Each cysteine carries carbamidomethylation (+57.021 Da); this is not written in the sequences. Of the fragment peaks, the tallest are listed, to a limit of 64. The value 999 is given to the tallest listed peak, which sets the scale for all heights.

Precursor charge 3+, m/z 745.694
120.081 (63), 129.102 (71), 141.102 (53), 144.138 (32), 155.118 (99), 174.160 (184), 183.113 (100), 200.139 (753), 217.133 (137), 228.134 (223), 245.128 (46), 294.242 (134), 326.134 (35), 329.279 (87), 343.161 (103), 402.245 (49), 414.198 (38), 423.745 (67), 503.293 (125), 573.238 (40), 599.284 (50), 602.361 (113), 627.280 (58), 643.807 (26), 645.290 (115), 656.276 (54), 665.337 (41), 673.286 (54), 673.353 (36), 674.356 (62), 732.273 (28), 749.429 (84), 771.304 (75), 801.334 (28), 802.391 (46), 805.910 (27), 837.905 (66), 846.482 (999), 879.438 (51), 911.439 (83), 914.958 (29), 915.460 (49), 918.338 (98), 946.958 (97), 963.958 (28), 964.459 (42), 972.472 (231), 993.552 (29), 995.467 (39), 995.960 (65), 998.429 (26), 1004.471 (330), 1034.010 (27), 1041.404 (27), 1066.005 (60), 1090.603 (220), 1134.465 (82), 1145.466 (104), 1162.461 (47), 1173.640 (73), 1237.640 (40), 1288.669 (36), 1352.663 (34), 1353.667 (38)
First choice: NIDAFANHDM[Oxidation]PFPFVTGLGR
How sure: confident
Theoretical neutral mass: 2234.0579 Da
Bond coverage: 14 of 19
From protein: Lysophospholipase (PLB4.5, A0A1D8PGF0)
Order not shown by the fragments: N1-I2, N7-H8, G17-R20
Annotated peaks:
* 402.245 = y4
* 503.293 = y5
* 602.361 = y6
* 749.429 = y7
* 846.482 = y8
* 423.745 = y8^2
* 993.552 = y9
* 1090.603 = y10
* 1237.640 = y11
* 1352.663 = y12
* 802.391 = y14^2
* 837.905 = y15^2
* 911.439 = y16^2
* 946.958 = y17^2
* 1004.471 = y18^2
* 228.134 = b2
* 343.161 = b3
* 414.198 = b4
* 998.429 = b9
* 1145.466 = b10
* 573.238 = b10^2
* 1173.640 = y11-CH4SO
* 1288.669 = y12-CH4SO
* 805.910 = y15-CH4SO^2
* 879.438 = y16-CH4SO^2
* 914.958 = y17-CH4SO^2
* 972.472 = y18-CH4SO^2
* 995.467 = y18-H2O^2
* 995.960 = y18-NH3^2
* 326.134 = b3-NH3
* 200.139 = a2
* 217.133 = PF-CO internal
* 245.128 = PF internal
* 120.081 = imm. F
* 915.460 = y17-CH4SO^2+i
* 1353.667 = y12+i

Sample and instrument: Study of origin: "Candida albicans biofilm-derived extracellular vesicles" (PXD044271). Organism of origin: Candida albicans. Biofilm EVs (20 µg protein) lysed in SDS with sonication, TCA precipitated, SP3 bead cleanup, DTT/IAA, Trypsin/Lys-C digestion; nanoLC (PepMap C18) coupled to Q Exactive, data-dependent MS/MS, Mascot search against Swiss-Prot Fungi. Sample details: strain: SC5314; material: biofilm-derived extracellular vesicles; medium: RPMI 1640 with HEPES; time: 48 h biofilm growth. Digestion protease: trypsin. Instrument of acquisition: Q Exactive HF.